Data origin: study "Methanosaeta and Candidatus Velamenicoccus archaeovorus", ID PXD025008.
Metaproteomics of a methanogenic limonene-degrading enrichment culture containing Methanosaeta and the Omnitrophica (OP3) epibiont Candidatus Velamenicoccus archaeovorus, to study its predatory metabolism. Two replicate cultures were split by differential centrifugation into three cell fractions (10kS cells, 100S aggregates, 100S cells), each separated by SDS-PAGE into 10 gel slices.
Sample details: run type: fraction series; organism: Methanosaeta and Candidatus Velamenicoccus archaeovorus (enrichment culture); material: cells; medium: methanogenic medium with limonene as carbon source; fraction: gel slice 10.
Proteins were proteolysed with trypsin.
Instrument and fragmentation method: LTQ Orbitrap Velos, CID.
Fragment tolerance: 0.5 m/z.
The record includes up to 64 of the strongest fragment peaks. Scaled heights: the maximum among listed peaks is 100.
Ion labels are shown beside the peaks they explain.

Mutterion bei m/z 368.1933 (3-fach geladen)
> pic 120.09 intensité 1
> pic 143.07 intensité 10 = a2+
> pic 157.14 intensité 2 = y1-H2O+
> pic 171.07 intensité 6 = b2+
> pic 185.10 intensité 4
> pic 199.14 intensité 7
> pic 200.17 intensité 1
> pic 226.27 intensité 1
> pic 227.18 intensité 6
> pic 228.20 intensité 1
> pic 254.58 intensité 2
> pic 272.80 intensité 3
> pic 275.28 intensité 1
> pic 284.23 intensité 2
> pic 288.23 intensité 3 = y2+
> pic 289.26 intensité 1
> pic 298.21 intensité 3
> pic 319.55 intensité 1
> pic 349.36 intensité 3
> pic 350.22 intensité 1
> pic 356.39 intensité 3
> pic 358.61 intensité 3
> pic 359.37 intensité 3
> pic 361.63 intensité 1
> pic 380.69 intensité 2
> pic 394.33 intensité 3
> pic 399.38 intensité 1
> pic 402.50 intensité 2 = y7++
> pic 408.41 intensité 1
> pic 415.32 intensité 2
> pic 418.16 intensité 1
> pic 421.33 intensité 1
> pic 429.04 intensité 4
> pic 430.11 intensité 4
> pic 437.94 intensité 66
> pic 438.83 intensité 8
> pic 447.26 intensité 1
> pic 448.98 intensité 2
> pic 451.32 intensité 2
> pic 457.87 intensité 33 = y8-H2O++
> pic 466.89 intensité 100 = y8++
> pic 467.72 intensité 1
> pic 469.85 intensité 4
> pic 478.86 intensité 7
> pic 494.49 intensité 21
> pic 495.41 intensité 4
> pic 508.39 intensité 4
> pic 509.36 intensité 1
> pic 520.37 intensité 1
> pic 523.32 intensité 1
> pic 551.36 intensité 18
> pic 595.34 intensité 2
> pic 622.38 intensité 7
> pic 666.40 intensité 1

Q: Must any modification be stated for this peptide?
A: None to report.

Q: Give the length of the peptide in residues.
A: 10 residues long.

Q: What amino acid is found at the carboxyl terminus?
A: Arginine, written R.

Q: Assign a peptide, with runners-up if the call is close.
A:
#1 GLEHASGYIR | 0.99

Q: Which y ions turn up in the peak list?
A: y2, y7 and y8.

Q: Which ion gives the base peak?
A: m/z 466.89, ion y8++, the last 8 residues (EHASGYIR), charge 2+.

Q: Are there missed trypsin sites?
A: None were missed.

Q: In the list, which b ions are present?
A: b2.